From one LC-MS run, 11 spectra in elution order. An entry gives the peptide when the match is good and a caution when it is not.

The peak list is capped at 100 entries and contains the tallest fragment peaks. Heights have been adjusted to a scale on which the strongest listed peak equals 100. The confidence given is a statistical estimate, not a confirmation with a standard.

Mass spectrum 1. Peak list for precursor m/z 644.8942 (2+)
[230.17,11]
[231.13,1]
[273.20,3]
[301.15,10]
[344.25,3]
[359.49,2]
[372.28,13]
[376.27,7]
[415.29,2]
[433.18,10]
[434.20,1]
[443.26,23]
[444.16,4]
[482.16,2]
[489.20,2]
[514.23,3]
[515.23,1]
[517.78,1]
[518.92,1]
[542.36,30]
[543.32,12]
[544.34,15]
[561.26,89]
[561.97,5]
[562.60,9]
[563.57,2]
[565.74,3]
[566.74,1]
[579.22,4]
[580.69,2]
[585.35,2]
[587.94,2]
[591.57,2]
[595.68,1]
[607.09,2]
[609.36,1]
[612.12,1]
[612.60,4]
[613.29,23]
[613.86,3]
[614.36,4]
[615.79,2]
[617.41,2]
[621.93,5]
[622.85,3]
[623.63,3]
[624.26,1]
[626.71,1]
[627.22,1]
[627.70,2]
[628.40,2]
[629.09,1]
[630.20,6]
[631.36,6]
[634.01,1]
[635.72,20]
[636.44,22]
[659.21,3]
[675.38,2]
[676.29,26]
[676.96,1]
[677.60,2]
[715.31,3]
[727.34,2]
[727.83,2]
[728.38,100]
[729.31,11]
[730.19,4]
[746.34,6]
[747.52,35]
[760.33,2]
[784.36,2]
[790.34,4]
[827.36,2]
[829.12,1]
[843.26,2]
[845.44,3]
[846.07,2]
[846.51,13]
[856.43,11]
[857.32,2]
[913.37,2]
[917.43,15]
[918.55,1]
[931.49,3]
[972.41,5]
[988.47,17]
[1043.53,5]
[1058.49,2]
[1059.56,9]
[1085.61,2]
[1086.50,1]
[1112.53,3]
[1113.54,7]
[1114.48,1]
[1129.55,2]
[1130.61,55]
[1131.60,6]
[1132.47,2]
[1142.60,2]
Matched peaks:
ion	m/z
a(1)+	273.20
b(1)+	301.15
a(2)+	344.25
b(2)+	372.28
y(1)+	376.27
y(2)+	433.18
y(2)+ M+1	434.20
b(3)+	443.26
b(3)+ M+1	444.16
b(4)+	542.36
y(3)-NH3+	544.34
y(3)+	561.26
b(5)+	613.29
prec-H2O++	635.72
y(4)+	676.29
b(6)+	728.38
b(6)+ M+1	729.31
y(5)+	747.52
y(6)+	846.51
b(7)+	856.43
b(7)+ M+1	857.32
b(8)+	913.37
y(7)+	917.43
y(7)+ M+1	918.55
y(8)+	988.47
Top hit: (tmt)-AAAVAN(deam)QGK(tmt)
Posterior probability: 90%
Alternatives: none in contention

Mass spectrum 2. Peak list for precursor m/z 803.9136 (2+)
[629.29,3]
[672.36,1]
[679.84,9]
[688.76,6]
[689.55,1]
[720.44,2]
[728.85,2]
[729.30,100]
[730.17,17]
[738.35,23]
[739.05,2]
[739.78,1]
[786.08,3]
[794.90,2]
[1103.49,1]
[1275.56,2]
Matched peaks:
ion	m/z
b(5)+	672.36
b(6)+	729.30
b(6)+ M+1	730.17
prec-H2O++	794.90
b(10)+	1103.49
b(12)+	1275.56
Top hit: (tmt)-ANDAAGDGTTTATVL
Posterior probability: 90%
Alternatives: none in contention

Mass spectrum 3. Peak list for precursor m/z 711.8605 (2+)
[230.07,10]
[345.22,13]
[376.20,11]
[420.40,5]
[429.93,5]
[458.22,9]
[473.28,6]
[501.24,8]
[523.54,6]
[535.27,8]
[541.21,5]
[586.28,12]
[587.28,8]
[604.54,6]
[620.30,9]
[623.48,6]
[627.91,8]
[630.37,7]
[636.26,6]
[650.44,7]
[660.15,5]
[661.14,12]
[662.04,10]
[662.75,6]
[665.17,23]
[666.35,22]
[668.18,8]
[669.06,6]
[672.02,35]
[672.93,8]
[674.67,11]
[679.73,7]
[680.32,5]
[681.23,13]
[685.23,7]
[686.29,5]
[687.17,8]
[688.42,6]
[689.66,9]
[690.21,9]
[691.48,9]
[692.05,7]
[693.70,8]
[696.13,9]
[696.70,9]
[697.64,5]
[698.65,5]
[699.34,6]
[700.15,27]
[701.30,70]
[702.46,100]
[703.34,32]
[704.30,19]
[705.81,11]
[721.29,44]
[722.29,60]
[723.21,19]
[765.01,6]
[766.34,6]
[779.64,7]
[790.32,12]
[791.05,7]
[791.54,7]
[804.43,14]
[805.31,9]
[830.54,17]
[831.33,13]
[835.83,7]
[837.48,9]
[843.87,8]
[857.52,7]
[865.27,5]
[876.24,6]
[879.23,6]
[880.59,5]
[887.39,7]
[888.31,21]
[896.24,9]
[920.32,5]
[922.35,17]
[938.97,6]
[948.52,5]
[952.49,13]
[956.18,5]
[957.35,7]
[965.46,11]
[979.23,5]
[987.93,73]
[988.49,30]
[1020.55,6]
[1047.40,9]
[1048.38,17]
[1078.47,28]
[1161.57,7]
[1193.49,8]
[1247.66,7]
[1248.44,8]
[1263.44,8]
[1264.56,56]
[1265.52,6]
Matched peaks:
ion	m/z
b(1)+	345.22
b(2)+	458.22
y(4)+	535.27
b(4)-NH3+	685.23
y(5)+	721.29
b(5)+	888.31
y(7)+	965.46
b(6)+	1048.38
y(8)+	1078.47
b(7)+	1161.57
b(8)+	1248.44
Top hit: (tmt)-DIQ(deam)DWC(cam)ISR
Posterior probability: 75%
Alternatives: (tmt)-DIQDWC(cam)ISR at M+1 (15%)
A deamidated peptide is hard to tell from a heavier isotope of the unmodified one.

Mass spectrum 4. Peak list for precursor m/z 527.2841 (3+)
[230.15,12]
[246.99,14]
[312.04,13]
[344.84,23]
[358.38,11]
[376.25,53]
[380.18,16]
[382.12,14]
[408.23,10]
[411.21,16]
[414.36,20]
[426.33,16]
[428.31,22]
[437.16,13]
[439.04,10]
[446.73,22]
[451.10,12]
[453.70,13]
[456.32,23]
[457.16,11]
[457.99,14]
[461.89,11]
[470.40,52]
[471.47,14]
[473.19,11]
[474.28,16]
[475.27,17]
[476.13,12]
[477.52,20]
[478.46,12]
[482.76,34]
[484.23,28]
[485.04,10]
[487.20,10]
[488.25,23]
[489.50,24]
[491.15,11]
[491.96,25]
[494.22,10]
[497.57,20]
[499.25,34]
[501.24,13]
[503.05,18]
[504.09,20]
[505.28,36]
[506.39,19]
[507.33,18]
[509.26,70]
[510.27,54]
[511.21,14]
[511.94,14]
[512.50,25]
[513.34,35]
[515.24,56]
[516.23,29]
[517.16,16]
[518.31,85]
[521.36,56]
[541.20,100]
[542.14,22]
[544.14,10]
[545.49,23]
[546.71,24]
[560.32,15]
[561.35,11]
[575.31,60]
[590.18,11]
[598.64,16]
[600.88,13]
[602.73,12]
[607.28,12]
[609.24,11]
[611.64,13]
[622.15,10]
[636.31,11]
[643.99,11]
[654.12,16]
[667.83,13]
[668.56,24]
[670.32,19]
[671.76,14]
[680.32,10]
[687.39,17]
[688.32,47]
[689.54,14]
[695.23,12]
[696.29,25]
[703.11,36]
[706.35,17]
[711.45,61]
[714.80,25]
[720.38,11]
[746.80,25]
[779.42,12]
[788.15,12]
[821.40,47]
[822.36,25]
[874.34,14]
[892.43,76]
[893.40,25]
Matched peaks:
ion	m/z
y(2)+	312.04
y(6)++	344.84
y(7)++	380.18
b(6)++	446.73
y(4)+	484.23
y(4)+ M+1	485.04
prec-H2O+++	521.36
y(5)+	541.20
y(5)+ M+1	542.14
b(3)+	575.31
y(6)+	688.32
b(4)+	706.35
b(5)+	821.40
b(5)+ M+1	822.36
y(8)+	874.34
b(6)+	892.43
b(6)+ M+1	893.40
Top hit: (tmt)-VFVMDAFGTAHR
Posterior probability: 99%
Alternatives: none in contention

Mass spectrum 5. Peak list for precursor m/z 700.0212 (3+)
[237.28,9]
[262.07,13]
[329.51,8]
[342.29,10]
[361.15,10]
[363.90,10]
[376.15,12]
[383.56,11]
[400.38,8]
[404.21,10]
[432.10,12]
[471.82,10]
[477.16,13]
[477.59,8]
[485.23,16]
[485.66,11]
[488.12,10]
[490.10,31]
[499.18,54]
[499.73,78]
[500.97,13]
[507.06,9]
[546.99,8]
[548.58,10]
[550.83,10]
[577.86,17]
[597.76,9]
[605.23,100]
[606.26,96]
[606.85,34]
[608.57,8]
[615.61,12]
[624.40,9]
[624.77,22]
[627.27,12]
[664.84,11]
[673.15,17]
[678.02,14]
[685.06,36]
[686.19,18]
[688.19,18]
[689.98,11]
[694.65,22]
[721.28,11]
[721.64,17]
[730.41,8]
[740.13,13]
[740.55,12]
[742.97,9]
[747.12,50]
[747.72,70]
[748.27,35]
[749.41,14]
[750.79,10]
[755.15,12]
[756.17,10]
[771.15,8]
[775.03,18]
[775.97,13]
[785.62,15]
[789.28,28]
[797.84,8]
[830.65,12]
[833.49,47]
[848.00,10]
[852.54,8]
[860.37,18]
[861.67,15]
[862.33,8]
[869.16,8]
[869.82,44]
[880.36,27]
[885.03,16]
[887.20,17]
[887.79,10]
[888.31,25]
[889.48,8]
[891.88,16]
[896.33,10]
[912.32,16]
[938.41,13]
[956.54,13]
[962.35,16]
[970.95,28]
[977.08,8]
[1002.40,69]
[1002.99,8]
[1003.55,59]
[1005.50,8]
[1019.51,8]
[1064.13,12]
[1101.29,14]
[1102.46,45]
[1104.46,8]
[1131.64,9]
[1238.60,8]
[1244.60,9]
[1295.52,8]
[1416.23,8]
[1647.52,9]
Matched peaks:
ion	m/z
y(2)+	262.07
y(3)+	361.15
y(4)+	490.10
b(7)++	499.73
b(3)+	605.23
y(6)+	740.13
y(13)++	747.72
y(15)-H2O++	852.54
b(6)+	860.37
b(13)++	869.82
y(7)+	887.20
b(15)++	962.35
y(8)+	1002.40
y(10)+	1238.60
y(11)+	1295.52
Top hit: (tmt)-FIDTPGHVDFSYEVSR
Posterior probability: 99%
Alternatives: none in contention

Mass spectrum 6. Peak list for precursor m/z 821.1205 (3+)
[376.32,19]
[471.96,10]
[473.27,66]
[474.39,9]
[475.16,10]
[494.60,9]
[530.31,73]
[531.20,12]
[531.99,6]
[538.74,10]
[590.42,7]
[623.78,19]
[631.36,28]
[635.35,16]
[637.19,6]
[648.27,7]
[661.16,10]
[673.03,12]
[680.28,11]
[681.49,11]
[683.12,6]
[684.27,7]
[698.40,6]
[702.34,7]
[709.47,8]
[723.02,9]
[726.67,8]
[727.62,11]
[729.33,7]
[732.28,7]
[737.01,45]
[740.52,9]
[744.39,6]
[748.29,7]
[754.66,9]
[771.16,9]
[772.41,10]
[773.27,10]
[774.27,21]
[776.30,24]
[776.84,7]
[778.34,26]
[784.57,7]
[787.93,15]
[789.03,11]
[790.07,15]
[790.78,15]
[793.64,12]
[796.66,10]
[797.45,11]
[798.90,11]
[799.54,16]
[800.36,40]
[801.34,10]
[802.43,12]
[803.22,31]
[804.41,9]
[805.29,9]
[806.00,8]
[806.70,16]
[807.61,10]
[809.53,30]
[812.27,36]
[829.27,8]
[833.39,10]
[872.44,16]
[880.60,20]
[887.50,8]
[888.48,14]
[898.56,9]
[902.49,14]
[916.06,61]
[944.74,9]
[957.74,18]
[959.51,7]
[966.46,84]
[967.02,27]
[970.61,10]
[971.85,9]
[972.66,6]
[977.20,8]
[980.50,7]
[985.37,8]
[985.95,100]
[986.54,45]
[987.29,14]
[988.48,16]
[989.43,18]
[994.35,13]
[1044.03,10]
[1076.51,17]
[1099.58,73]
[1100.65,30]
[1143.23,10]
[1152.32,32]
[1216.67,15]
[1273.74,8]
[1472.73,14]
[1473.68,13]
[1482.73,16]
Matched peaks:
ion	m/z
y(1)+	376.32
y(2)+	473.27
y(2)+ M+1	474.39
y(3)+	530.31
y(3)+ M+1	531.20
y(4)+	631.36
b(10)++	680.28
y(5)+	702.34
y(12)-H2O++	729.33
b(11)++	737.01
b(12)-H2O++	778.34
y(6)-NH3+	800.36
y(6)-NH3+ M+1	801.34
b(6)+	872.44
b(14)++	880.60
y(7)+	888.48
y(15)++	902.49
b(15)++	916.06
b(16)++	966.46
b(17)-H2O++	985.95
b(7)+	986.54
y(8)+	989.43
b(18)++	1044.03
b(8)+	1099.58
b(8)+ M+1	1100.65
b(11)+	1472.73
b(11)+ M+1	1473.68
Top hit: (tmt)-AQQTDVNLPYITADATGPK(tmt)
Posterior probability: 99%
Alternatives: none in contention

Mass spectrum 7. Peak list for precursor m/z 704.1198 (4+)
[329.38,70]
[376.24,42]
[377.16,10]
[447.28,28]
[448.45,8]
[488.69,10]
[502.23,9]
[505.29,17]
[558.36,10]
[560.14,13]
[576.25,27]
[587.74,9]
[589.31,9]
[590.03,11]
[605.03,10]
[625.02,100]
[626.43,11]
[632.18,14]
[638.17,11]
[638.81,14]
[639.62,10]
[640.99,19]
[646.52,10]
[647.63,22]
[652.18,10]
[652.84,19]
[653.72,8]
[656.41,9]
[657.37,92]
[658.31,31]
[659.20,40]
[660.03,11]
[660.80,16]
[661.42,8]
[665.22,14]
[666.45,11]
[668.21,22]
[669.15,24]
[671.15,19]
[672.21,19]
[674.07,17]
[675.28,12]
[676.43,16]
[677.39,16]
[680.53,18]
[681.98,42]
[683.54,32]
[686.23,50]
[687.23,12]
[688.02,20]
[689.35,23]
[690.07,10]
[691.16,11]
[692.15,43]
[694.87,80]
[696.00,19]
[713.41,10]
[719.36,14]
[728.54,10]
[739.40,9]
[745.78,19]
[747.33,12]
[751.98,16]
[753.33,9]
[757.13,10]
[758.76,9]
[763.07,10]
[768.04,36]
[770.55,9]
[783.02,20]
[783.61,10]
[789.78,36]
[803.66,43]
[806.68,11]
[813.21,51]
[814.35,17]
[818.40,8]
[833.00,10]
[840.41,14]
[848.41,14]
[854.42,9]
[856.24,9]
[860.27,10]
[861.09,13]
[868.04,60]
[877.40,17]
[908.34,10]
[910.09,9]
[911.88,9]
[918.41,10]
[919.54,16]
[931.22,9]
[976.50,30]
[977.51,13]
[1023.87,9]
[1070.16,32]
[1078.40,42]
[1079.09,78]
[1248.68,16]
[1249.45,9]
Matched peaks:
ion	m/z
y(4)++	329.38
y(1)+	376.24
y(1)+ M+1	377.16
y(2)+	447.28
y(2)+ M+1	448.45
y(4)+	657.37
y(4)+ M+1	658.31
y(5)+	728.54
y(11)++ or b(12)-H2O++	739.40
b(5)-NH3+	747.33
y(12)++	783.02
y(13)++	818.40
b(6)+	877.40
b(7)+	976.50
b(7)+ M+1	977.51
b(18)++	1078.40
b(10)+	1248.68
Top hit: (tmt)-YAGQDIVSNASC(cam)TTNC(cam)LAPLAK(tmt) at M+1
Posterior probability: 98%
Alternatives: none in contention

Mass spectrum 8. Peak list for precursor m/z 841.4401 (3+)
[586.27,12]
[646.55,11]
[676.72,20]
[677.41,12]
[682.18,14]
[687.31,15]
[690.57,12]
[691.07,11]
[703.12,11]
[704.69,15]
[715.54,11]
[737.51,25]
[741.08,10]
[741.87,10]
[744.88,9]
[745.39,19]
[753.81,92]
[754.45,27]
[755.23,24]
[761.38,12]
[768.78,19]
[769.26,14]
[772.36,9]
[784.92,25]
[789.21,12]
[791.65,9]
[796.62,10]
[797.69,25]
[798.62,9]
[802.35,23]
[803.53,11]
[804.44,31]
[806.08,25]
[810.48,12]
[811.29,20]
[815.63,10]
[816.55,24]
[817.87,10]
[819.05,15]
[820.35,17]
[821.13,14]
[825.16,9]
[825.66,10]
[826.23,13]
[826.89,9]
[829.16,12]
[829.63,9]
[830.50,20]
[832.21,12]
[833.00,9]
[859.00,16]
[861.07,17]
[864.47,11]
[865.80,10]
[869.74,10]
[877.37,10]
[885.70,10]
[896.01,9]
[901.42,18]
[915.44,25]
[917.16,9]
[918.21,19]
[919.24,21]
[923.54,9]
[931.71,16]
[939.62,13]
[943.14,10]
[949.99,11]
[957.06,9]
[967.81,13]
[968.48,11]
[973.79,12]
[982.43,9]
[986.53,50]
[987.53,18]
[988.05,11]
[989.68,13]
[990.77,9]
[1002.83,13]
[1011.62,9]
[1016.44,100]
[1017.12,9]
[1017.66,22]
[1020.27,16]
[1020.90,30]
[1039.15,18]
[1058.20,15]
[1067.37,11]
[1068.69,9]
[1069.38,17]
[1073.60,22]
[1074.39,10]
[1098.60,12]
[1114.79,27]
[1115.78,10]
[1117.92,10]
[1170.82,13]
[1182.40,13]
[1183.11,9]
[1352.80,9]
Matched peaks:
ion	m/z
y(6)+	687.31
b(5)+	715.54
y(14)++	753.81
b(6)+	772.36
b(14)++	804.44
y(7)+	816.55
b(7)+	901.42
y(8)+	915.44
y(9)+	986.53
y(9)+ M+1	987.53
y(19)++	989.68
b(8)+	1016.44
b(18)++	1039.15
b(9)+	1073.60
y(10)+	1114.79
y(10)+ M+1	1115.78
y(12)+	1352.80
Top hit: (tmt)-DSIGLGEDGPTHQAVEQLASLR
Posterior probability: 99%
Alternatives: none in contention

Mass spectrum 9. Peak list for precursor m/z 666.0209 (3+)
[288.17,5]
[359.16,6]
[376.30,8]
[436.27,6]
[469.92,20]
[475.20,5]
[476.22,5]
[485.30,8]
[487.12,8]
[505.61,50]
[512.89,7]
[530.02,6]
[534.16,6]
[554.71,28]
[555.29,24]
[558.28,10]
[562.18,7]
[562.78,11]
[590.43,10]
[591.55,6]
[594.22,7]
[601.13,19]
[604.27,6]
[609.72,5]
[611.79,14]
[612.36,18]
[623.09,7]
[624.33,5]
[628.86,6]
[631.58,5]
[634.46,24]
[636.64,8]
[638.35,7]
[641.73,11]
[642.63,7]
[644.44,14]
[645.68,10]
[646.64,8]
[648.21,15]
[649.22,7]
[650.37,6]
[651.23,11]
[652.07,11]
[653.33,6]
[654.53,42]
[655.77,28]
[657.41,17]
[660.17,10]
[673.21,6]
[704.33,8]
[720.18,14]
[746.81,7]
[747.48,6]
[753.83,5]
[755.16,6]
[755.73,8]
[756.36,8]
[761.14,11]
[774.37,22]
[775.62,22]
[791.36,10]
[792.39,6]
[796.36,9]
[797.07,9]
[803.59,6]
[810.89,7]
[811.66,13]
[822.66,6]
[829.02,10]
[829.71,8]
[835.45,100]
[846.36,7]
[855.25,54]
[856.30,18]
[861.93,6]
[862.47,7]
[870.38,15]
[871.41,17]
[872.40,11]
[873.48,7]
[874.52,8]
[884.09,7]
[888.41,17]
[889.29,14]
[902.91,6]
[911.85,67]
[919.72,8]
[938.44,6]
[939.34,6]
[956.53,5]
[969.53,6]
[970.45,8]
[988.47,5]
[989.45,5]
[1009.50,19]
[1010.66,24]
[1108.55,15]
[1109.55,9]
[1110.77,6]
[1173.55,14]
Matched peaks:
ion	m/z
y(2)+	288.17
y(4)+	487.12
b(8)++	554.71
y(5)+	558.28
b(9)++	611.79
b(4)+	644.44
prec-H2O+++	660.17
y(7)-H2O+	756.36
y(7)+	774.37
b(5)+	791.36
b(5)+ M+1	792.39
b(14)++	855.25
y(8)-H2O+	870.38
y(8)-NH3+	871.41
y(8)-NH3+ M+1	872.40
y(8)+	888.41
b(15)++	911.85
b(6)+	938.44
y(9)-NH3+	970.45
b(7)+	1009.50
b(8)+	1108.55
b(8)+ M+1	1109.55
Top hit: (tmt)-EGVEFFAVNTDAQALR
Posterior probability: 99%
Alternatives: none in contention

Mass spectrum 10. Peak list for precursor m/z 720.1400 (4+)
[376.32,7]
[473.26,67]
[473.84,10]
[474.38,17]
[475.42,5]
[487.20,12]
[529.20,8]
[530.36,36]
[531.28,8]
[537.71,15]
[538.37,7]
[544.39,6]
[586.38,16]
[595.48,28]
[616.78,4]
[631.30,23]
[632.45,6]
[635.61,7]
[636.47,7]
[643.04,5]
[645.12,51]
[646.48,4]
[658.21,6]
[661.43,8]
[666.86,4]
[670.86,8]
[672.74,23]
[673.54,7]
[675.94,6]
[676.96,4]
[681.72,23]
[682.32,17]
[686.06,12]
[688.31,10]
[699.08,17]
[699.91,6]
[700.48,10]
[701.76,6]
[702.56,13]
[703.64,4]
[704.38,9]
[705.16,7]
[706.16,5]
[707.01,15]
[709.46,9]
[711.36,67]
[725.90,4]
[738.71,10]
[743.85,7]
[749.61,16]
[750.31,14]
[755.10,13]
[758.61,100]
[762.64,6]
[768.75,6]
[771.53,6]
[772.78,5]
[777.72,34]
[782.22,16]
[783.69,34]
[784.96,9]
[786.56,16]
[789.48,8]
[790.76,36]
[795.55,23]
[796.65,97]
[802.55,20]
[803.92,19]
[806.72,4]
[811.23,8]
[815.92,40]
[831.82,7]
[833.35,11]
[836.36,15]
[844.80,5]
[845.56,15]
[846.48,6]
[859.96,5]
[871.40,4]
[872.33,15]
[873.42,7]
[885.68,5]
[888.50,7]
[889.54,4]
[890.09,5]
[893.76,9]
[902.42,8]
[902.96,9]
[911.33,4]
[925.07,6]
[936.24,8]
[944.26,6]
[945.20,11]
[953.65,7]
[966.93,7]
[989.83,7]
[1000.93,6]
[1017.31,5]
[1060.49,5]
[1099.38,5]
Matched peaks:
ion	m/z
y(1)+	376.32
y(2)+	473.26
y(3)+	530.36
y(4)+	631.30
y(4)+ M+1	632.45
y(11)++	681.72
y(5)+	702.56
y(5)+ M+1	703.64
y(12)++	738.71
b(12)++	758.61
y(13)++	795.55
y(15)++	902.96
b(15)++	945.20
Top hit: (tmt)-ELSSAQQTDVNLPYITADATGPK(tmt)
Posterior probability: 99%
Alternatives: none in contention

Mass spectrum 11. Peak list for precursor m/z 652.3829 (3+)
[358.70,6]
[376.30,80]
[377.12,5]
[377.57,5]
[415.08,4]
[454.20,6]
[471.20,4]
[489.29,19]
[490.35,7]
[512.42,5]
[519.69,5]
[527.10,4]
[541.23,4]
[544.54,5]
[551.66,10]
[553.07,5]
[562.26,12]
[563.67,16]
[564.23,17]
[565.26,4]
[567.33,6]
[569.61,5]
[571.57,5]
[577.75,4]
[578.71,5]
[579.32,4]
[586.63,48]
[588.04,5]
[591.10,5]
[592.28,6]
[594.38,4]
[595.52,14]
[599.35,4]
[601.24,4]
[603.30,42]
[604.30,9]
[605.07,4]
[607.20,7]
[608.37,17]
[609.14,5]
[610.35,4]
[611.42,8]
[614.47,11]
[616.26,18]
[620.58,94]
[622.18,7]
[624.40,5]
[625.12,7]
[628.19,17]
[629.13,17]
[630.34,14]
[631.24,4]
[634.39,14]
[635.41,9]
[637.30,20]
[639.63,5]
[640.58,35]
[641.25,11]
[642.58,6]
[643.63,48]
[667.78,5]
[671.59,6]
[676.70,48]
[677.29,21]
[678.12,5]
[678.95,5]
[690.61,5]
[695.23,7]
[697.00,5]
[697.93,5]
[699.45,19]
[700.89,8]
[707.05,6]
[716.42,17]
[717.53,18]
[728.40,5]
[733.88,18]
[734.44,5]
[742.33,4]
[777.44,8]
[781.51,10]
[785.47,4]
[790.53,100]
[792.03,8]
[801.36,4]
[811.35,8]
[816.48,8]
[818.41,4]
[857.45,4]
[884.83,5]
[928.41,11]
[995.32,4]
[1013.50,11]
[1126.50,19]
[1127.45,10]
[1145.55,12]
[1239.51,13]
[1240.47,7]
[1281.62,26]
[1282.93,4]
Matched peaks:
ion	m/z
y(1)+	376.30
y(2)+	489.29
y(2)+ M+1	490.35
b(10)++	564.23
y(3)+	603.30
y(3)+ M+1	604.30
b(11)-H2O++	611.42
b(11)++	620.58
y(9)-H2O++	640.58
b(12)++	676.70
y(4)-NH3+	699.45
y(10)++	707.05
y(4)+	716.42
b(13)++	733.88
b(14)-H2O++	781.51
b(14)++	790.53
b(9)+	1013.50
b(10)+	1126.50
b(10)+ M+1	1127.45
b(11)+	1239.51
b(11)+ M+1	1240.47
Top hit: EGVQEDILEILLNLK(tmt)
Posterior probability: 99%
Alternatives: none in contention

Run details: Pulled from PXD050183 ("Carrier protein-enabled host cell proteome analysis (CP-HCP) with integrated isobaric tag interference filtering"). Organism: Escherichia coli. The sample: strain: DH5-alpha; material: cell lysate digest; medium: LB broth. Digestion: trypsin. The peptide ions were fragmented by CID; the mass spectrometer was Orbitrap Fusion. The fragment scans are low resolution (about ±0.5 m/z).